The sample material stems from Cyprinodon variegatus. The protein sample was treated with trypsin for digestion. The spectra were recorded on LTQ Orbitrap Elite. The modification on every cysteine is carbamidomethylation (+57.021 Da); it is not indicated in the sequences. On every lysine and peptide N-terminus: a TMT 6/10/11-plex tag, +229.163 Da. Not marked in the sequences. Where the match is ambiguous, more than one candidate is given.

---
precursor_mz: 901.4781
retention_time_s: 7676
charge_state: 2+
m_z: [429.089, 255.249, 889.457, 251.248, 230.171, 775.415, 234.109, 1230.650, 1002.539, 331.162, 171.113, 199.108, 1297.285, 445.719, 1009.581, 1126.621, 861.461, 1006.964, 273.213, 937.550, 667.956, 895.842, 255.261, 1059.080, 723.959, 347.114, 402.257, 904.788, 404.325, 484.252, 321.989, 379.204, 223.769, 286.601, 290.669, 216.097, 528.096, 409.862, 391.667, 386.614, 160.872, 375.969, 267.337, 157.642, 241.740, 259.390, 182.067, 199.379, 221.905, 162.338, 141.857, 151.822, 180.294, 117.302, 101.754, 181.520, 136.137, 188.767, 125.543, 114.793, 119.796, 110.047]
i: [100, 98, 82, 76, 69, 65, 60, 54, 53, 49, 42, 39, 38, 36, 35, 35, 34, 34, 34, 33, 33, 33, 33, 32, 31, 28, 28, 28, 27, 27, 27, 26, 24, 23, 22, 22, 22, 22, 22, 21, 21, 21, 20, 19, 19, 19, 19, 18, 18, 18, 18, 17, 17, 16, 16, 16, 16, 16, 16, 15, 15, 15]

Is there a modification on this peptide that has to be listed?
Modifications to report: none.

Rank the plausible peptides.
{"ATTGSQNILDIQPTN": "99%"}

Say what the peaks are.
216.097 y2-H2O
230.171 cleaved tag
234.109 y2
273.213 a1
331.162 y3
402.257 b2
775.415 b6
861.461 a7
889.457 b7
1002.539 b8
1230.650 b10

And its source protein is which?
Fructose-1,6-bisphosphatase 1 (A0A3Q2C6C7), residues 319 to 333; it is shared, with other genes numbering 1.